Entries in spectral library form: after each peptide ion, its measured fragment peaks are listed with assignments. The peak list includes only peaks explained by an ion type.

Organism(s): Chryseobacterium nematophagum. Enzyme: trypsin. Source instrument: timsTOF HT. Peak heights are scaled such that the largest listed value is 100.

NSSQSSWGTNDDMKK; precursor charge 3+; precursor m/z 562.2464
x=399.161 y=10 [b4-H2O],
x=406.251 y=9 [y3],
x=426.204 y=5 [y7^2],
x=454.713 y=11 [y8^2],
x=521.276 y=5 [y4],
x=573.229 y=12 [b6-H2O],
x=591.262 y=12 [y10^2],
x=636.301 y=28 [y5],
x=690.301 y=33 [y12-NH3^2],
x=698.814 y=23 [y12^2],
x=750.342 y=60 [y6],
x=759.308 y=8 [b7-H2O],
x=833.381 y=6 [y7-H2O],
x=851.395 y=31 [y7],
x=890.407 y=28 [y8-H2O],
x=891.384 y=8 [y8-NH3],
x=908.414 y=83 [y8],
x=1076.482 y=4 [y9-H2O],
x=1094.497 y=54 [y9],
x=1163.519 y=13 [y10-H2O],
x=1181.528 y=20 [y10],
x=1250.547 y=19 [y11-H2O],
x=1268.559 y=100 [y11],
x=1396.616 y=34 [y12],
x=1465.643 y=27 [y13-H2O],
x=1483.650 y=100 [y13],
x=1552.681 y=11 [y14-H2O],
x=1570.681 y=68 [y14]
Conf.: 99%

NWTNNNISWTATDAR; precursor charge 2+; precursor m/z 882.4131
x=246.157 y=5 [y2],
x=273.136 y=3 [a2],
x=284.102 y=4 [b2-NH3],
x=301.127 y=8 [b2],
x=361.184 y=9 [y3],
x=402.183 y=7 [y7-NH3^2],
x=444.188 y=3 [int. TNNN],
x=462.227 y=7 [y4],
x=498.212 y=5 [b4-H2O],
x=533.268 y=26 [y5],
x=630.266 y=10 [b5],
x=634.318 y=54 [y6],
x=727.283 y=14 [b6-NH3],
x=744.301 y=14 [b6],
x=820.396 y=39 [y7],
x=840.364 y=28 [b7-NH3],
x=907.427 y=100 [y8],
x=927.400 y=3 [b8-NH3],
x=944.424 y=7 [b8],
x=1117.536 y=5 [y10-NH3],
x=1134.558 y=6 [y10],
x=1231.552 y=3 [b10],
x=1248.601 y=7 [y11],
x=1362.652 y=20 [y12],
x=1446.663 y=7 [y13-NH3],
x=1447.678 y=7 [y13-NH3 iso1],
x=1463.692 y=41 [y13],
x=1649.767 y=11 [y14],
x=1763.822 y=93 [precursor]
Conf.: 99%

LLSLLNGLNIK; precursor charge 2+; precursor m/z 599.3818
x=296.199 y=7 [b3-H2O],
x=314.206 y=3 [b3],
x=357.214 y=4 [y3-NH3],
x=374.244 y=5 [y3],
x=377.732 y=2 [y7-NH3^2],
x=399.200 y=2 [int. NGLN],
x=409.279 y=8 [b4-H2O],
x=544.345 y=27 [y5],
x=590.877 y=2 [precursor-NH3^2],
x=641.366 y=6 [y6-NH3],
x=658.390 y=49 [y6],
x=694.411 y=2 [b7-NH3],
x=711.442 y=1 [b7],
x=754.440 y=6 [y7-NH3],
x=771.470 y=51 [y7],
x=884.559 y=30 [y8],
x=921.545 y=2 [b9-NH3],
x=953.573 y=8 [y9-H2O],
x=954.554 y=4 [y9-NH3],
x=971.590 y=100 [y9],
x=1066.657 y=2 [y10-H2O],
x=1084.673 y=13 [y10]
Conf.: 99%